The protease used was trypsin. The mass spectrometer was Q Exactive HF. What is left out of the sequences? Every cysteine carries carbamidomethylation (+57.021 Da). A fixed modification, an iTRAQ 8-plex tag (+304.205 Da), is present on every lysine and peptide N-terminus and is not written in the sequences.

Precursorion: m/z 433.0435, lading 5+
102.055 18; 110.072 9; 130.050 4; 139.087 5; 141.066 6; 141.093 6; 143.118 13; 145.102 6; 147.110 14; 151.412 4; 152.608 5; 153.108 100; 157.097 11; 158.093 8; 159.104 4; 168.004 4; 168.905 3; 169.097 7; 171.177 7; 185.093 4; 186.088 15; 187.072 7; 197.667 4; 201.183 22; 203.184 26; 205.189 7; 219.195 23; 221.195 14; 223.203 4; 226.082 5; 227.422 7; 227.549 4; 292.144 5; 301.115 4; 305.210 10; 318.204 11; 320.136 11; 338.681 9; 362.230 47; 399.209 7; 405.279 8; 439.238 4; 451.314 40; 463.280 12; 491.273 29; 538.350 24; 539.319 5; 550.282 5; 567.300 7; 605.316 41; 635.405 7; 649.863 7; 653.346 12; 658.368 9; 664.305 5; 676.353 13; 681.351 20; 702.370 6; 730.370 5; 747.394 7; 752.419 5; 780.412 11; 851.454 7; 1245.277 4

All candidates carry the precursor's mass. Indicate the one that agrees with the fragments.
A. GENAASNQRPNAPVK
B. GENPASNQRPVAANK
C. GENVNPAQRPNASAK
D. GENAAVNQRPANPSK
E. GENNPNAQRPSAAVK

Choice D (GENAAVNQRPANPSK).

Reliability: near certain
Fragment matches:
- 102.055: E immonium
- 305.210: intact tag
- 318.204: y3^2+
- 362.230: b1
- 399.209: int NQR
- 439.238: int RPAN
- 451.314: y1
- 463.280: a2
- 491.273: b2
- 538.350: y2
- 605.316: b3
- 635.405: y3
- 649.863: y9-NH3^2+
- 658.368: y9^2+
- 676.353: b4
- 730.370: b5-NH3
- 747.394: b5